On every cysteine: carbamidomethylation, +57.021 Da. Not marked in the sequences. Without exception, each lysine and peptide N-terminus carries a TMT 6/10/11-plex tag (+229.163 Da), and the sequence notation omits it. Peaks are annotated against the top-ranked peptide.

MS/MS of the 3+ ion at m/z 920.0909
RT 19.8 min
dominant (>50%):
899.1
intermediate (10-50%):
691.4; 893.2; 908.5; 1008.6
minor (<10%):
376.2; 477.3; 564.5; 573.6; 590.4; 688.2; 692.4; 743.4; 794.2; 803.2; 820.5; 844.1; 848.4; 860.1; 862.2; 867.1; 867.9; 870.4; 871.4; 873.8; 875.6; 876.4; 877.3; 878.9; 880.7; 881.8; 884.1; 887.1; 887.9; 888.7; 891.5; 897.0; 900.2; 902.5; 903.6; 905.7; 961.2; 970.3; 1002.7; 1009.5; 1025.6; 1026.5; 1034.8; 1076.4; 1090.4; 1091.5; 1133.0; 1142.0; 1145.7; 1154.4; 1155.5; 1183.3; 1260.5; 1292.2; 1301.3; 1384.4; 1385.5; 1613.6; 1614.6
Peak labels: 376.2 is y1 | 477.3 is y2 | 590.4 is y3 | 691.4 is y4 | 692.4 is y4 isotope | 803.2 is y12++ | 820.5 is y5 | 1008.6 is y7 | 1009.5 is y7 isotope | 1025.6 is b16-H2O++ or b7 | 1034.8 is b16++ | 1145.7 is y8 | 1154.4 is b8 | 1155.5 is b8 isotope | 1260.5 is y9 | 1613.6 is b12
Shortlist:
  SM[Oxidation]NCSAEETENDHSTETLTK [secure, 99%]
Formula: C104[13C]8H182N28[15N]2O46S2
Monoisotopic mass: 2757.2475 Da
Precursor error: +1.2 ppm
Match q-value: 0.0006
Protein's organism: Homo sapiens
Observed mass: 2757.251 Da
Order not fixed by the main ion series: S1-E8, T9-N11, S14-T15

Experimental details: The sample derives from Homo sapiens. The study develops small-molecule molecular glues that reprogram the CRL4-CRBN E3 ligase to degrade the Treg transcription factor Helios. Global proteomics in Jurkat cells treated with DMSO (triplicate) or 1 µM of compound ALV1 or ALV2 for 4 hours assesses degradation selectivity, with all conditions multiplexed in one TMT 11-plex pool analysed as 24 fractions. The sample: run type: fraction series; strain: Jurkat; material: cells; health: T-cell acute lymphoblastic leukemia cell line; time: 4 hours; tmt channels: vehicle (DMSO) x3, ALV1 1 µM, ALV2 1 µM; fraction: 4. Proteolytic enzyme: trypsin. Fragmentation by CID; spectra measured on Orbitrap Fusion Lumos. The fragment scans are low resolution (about ±0.5 m/z).